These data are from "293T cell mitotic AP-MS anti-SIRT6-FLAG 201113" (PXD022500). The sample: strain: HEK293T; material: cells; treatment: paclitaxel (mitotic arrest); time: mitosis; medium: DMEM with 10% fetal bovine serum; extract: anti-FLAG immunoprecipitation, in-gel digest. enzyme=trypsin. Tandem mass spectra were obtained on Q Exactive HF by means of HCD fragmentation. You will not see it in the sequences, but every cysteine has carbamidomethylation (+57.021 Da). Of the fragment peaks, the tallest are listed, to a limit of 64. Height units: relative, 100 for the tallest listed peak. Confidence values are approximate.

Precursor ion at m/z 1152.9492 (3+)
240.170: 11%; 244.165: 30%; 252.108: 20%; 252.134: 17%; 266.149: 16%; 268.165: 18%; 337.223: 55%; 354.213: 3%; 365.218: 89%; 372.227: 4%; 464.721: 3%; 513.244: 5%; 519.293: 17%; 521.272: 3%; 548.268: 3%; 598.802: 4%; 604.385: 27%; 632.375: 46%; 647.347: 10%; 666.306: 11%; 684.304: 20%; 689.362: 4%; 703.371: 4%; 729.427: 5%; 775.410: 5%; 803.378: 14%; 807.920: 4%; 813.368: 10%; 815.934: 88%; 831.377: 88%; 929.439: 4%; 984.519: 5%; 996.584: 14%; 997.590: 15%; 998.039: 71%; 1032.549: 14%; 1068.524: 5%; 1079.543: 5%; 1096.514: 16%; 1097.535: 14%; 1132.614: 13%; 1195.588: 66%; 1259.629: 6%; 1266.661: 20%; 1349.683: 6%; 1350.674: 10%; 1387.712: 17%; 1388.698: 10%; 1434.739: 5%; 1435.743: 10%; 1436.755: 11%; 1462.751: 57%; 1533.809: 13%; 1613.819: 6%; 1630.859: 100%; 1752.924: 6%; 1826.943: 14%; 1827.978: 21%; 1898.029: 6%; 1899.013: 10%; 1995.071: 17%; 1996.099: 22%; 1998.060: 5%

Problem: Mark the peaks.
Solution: y2 +PK = 244.165, y3 +Q = 372.227, y4 +F = 519.293, y6 +GA = 647.347, y7 +Q = 775.410, y10 +GSL = 1032.549, y12 +SF = 1266.661, y14 +AV = 1436.755, y15 +P = 1533.809, y16 +P = 1630.859, y16^2 = 815.934, y19 +PGL = 1898.029, y20 +P = 1995.071, y20^2 = 998.039, b2 +HN = 252.108, b6 = 684.304, b7 +F = 831.377, b8^2 +P = 464.721, b9^2 +P = 513.244, b10 +A = 1096.514, b11 +V = 1195.588, b13 +PG = 1349.683, b14 +L = 1462.751, b18 = 1826.943, y3-18 = 354.213, y16-17 = 1613.819, b6-18 = 666.306, b7-18 = 813.368, a7 = 803.378, a10 = 1068.524, int(PPG) = 252.134, int(PPA) = 266.149, int(PAV) = 268.165, int(PPAV) = 365.218

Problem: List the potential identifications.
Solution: HNPYTAFPPAVPGLPPGLPPAVSFGSLQGAFQPK 0.99